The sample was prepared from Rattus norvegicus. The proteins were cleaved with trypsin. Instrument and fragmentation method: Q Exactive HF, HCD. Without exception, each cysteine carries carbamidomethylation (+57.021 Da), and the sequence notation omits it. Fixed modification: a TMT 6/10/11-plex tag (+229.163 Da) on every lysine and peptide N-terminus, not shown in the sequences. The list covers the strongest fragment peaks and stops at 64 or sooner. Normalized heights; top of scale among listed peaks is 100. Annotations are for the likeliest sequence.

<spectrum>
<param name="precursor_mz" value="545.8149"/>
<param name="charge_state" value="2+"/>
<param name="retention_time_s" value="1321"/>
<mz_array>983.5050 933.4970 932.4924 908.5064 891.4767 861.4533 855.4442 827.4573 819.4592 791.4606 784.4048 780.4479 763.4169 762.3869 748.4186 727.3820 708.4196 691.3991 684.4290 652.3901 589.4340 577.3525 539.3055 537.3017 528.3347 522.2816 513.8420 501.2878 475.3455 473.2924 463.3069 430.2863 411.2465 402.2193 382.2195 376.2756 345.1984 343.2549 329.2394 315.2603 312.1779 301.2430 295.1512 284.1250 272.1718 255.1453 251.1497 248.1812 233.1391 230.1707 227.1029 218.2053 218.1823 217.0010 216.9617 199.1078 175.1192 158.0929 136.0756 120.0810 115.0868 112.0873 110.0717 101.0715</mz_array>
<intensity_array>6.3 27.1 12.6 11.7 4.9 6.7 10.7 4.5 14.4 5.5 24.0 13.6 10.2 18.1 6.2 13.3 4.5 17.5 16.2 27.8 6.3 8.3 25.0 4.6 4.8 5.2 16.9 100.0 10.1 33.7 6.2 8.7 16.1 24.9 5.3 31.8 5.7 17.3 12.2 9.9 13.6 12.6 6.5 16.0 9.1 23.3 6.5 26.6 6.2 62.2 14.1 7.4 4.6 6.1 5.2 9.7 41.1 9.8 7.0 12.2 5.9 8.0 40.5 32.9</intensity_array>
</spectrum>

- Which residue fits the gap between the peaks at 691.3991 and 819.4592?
  Subtraction gives 128.0601, which matches the residue mass of glutamine (Q) (128.0586).

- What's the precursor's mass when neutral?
  The value is 1089.615 Da, the product of (m/z − 1.00728) and 2.

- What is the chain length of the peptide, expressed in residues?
  It contains 7 residues.

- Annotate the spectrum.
  175.1192 (y1 +R), 272.1718 (y2 +P), 762.3869 (y6), 329.2394 (b1 +V), 430.2863 (b2 +T), 577.3525 (b3 +F), 691.3991 (b4 +N), 819.4592 (b5 +Q), 158.0929 (y1-NH3), 255.1453 (y2-NH3), 382.2195 (y3-H2O), 301.2430 (a1), 791.4606 (a5), 537.3017 (precursor-NH3++), 101.0715 (immonium Q), 112.0873 (immonium R-NH3), 120.0810 (immonium F), 230.1707 (tag ion)

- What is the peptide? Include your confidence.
  VTFNQPR [99%]
Likely interfering peptide: DGVPEGAQLQVHR [z=3] - 312.1779 (y2), 402.2193 (b2), 411.2465 (y3), 501.2878 (b3), 539.3055 (y4), 652.3901 (y5), 727.3820 (b5), 780.4479 (y6), 784.4048 (b6), 855.4442 (b7), 908.5064 (y8), 983.5050 (b8)